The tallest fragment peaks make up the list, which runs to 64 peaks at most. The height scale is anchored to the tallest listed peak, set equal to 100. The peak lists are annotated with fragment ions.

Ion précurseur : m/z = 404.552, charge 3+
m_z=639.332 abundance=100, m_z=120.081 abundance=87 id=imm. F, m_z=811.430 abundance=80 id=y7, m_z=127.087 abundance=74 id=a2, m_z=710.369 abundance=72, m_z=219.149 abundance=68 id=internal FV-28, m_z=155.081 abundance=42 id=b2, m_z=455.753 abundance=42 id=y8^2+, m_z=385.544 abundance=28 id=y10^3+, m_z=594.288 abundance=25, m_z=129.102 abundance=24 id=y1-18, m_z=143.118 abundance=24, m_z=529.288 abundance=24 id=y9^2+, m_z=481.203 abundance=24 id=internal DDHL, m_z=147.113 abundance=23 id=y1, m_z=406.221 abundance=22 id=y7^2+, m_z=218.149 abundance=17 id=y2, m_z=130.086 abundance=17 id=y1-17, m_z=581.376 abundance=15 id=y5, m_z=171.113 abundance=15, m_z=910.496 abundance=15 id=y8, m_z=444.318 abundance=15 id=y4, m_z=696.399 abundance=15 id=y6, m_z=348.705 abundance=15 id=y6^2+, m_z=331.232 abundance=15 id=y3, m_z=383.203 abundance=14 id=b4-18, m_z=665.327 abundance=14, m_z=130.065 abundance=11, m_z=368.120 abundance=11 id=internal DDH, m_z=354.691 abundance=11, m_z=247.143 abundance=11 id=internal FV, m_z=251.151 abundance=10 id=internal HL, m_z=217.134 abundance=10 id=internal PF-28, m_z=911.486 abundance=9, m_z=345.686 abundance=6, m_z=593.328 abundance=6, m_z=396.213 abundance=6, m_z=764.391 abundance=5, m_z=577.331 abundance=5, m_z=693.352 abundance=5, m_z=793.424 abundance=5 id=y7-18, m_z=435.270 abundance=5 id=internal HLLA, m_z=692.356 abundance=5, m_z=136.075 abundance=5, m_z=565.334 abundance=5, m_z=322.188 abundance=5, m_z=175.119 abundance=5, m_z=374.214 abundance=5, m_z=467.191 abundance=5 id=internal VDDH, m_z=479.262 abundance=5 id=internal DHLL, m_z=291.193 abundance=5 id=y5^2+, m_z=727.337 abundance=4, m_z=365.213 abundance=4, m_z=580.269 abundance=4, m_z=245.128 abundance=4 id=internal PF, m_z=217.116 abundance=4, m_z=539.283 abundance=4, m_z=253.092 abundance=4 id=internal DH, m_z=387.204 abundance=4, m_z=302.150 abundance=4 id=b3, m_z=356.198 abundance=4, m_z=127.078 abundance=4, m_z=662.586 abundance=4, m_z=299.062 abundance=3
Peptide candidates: {"GPFVDDHLLAK": "firm"}
Elemental formula: C56H86N14O16; Monoisotopic mass: 1210.6346 Da; Matched intensity: 66%; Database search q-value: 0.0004; Observed mass: 1210.634 Da

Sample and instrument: Proteolysis: trypsin. Mass spectrometer Q Exactive, fragmentation HCD.